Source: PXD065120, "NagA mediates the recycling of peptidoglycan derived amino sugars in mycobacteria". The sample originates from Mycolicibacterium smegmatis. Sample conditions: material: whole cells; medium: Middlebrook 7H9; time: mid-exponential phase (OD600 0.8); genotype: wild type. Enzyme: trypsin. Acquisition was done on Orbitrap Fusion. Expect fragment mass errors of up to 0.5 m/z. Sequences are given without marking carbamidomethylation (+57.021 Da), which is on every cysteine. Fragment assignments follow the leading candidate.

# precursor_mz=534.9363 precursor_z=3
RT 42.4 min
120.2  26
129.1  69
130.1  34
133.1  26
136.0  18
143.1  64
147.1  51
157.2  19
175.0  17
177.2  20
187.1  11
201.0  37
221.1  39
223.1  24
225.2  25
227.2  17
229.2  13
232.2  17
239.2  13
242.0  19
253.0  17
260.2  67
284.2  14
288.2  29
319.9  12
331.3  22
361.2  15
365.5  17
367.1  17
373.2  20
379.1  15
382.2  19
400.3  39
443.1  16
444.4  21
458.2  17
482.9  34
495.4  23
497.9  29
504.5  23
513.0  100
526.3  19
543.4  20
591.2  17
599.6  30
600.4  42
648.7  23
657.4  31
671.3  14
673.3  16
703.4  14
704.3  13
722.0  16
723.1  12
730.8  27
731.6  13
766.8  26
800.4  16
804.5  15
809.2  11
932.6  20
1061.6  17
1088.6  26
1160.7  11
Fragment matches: 147.1 [y1 +K], 260.2 [y2 +I], 373.2 [y3 +I], 187.1 [y3²⁺], 444.4 [y4 +A], 543.4 [y5 +V], 703.4 [y6 +C], 804.5 [y7 +T], 932.6 [y8 +Q], 1061.6 [y9 +E], 657.4 [y11²⁺ +DH], 730.8 [y12²⁺ +F], 766.8 [y13²⁺ +A], 143.1 [b2 +AA], 671.3 [b6], 400.3 [b7²⁺ +Q], 129.1 [y1-H2O], 120.2 [F immonium]
Top candidate: AAFDHEQTCVAIIK
ID confidence: confident, 99%
PTMs: only the fixed ones
Precursor mass error: -0.1 ppm
Explained intensity: 35%
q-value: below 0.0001
Organism: Mycolicibacterium smegmatis
Measured neutral mass: 1601.787 Da